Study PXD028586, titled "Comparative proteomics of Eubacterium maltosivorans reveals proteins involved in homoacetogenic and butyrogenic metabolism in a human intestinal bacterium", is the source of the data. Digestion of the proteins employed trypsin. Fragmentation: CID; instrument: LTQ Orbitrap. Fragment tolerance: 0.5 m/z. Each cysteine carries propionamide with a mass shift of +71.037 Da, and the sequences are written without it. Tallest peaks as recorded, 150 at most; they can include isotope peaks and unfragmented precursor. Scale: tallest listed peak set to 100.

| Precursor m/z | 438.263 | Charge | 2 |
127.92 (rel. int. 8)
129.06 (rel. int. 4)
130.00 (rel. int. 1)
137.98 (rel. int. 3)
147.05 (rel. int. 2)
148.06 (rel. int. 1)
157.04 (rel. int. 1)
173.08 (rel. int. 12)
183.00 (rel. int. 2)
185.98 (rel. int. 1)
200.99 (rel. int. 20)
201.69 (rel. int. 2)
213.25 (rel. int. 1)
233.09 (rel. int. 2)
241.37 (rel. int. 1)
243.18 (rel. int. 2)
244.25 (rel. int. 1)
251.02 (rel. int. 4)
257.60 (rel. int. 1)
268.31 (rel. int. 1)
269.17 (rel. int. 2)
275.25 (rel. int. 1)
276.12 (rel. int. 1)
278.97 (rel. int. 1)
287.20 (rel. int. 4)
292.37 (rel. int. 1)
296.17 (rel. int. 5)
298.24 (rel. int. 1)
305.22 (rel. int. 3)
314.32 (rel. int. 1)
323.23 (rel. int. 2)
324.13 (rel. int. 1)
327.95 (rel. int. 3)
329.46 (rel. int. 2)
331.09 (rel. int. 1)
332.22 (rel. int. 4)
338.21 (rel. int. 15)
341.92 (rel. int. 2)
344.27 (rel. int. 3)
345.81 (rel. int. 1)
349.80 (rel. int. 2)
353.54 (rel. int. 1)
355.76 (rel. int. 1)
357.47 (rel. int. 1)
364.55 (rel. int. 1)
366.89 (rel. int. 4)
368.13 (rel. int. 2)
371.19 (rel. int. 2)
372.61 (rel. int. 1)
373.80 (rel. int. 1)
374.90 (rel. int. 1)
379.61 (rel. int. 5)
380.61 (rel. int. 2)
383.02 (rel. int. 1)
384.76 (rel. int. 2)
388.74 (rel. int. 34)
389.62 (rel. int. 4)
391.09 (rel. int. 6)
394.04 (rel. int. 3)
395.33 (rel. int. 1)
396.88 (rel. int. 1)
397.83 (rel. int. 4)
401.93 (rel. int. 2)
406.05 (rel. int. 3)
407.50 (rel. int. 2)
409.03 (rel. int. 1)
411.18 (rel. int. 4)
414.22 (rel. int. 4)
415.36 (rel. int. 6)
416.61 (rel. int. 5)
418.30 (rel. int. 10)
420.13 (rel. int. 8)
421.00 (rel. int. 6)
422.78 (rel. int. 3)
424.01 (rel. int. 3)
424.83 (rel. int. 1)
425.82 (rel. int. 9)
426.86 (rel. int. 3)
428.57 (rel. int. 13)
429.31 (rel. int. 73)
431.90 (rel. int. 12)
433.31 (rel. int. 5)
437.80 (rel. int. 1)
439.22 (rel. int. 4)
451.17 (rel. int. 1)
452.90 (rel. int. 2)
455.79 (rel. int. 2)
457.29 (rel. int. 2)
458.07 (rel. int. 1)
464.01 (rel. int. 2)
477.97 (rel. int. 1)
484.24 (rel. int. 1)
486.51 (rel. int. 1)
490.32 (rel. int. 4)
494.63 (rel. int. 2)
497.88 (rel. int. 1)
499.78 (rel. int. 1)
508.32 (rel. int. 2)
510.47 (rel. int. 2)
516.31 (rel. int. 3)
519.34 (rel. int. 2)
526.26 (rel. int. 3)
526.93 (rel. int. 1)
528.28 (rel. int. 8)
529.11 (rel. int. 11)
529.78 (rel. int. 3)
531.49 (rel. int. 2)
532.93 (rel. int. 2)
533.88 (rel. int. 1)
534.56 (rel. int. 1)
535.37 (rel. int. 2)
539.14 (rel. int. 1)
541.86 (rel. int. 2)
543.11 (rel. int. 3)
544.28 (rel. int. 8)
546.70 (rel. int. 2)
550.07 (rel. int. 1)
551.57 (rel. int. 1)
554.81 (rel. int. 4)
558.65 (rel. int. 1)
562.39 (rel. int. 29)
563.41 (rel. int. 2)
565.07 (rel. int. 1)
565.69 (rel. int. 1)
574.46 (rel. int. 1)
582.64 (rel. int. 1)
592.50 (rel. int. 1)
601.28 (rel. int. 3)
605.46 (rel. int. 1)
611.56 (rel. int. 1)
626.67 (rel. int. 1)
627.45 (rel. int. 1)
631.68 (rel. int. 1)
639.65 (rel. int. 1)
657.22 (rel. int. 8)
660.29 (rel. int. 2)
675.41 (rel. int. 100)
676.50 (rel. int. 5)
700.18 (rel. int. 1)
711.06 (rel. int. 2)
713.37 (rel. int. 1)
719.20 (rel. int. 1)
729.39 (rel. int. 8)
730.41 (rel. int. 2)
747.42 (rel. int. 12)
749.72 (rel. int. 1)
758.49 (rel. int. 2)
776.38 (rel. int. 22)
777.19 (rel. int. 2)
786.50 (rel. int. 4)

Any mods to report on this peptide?
No, there is none to report.

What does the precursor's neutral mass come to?
It comes to 874.511 Da, via (m/z − 1.00728) × 2.

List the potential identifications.
VTLETGKK
Probability correct: 0.99

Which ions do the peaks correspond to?
a2 = 173.08, b2-H2O = 183.00, b2 = 200.99, b3-H2O = 296.17, y3 = 332.22, y6 2+ = 338.21, y7 2+ = 388.74, precursor-H2O 2+ = 429.31, y4 = 433.31, b5-H2O = 526.26, y5 = 562.39, y5 M+1 = 563.41, b6 = 601.28, y6 = 675.41, y6 M+1 = 676.50, b7 = 729.39, b7 M+1 = 730.41, y7-H2O = 758.49, y7 = 776.38, y7 M+1 = 777.19

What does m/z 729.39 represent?
For m/z 729.39, the assignment is b7: the first 7 residues (VTLETGK), charge 1+.

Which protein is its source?
Pyruvate kinase (pyk, A0A4P9C721), residues 82 to 89.

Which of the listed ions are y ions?
y3, y4, y5, y6 and y7.

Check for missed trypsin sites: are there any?
The enzyme failed to cut after K7, giving a count of 1.